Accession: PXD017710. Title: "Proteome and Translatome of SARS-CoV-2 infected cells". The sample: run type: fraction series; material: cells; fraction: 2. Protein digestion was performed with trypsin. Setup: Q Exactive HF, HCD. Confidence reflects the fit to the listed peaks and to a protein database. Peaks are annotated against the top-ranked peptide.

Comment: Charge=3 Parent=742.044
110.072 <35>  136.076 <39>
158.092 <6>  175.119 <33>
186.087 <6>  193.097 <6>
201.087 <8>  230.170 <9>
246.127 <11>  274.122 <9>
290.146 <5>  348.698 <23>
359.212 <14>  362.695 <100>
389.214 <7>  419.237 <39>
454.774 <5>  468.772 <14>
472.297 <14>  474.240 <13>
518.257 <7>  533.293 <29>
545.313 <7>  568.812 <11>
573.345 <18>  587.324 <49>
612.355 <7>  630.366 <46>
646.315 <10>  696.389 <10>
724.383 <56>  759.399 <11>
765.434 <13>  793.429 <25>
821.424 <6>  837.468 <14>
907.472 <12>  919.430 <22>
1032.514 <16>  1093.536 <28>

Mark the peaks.
175.119	y1
290.146	y2
389.214	y3
518.257	y4
646.315	y5
759.399	y6
919.430	y7
1032.514	y8
359.212	b1
472.297	b2
573.345	b3
630.366	b4
793.429	b5
907.472	b6
1093.536	b8
158.092	y1-NH3
612.355	b4-H2O
765.434	a5
186.087	internal-NA
246.127	internal-IC(cam)-CO
274.122	internal-IC(cam)
136.076	imm(Y)
230.170	cleaved tag

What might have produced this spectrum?
(tmt)-ELTGYNADVIC(cam)LQEVDR
Reliability: confident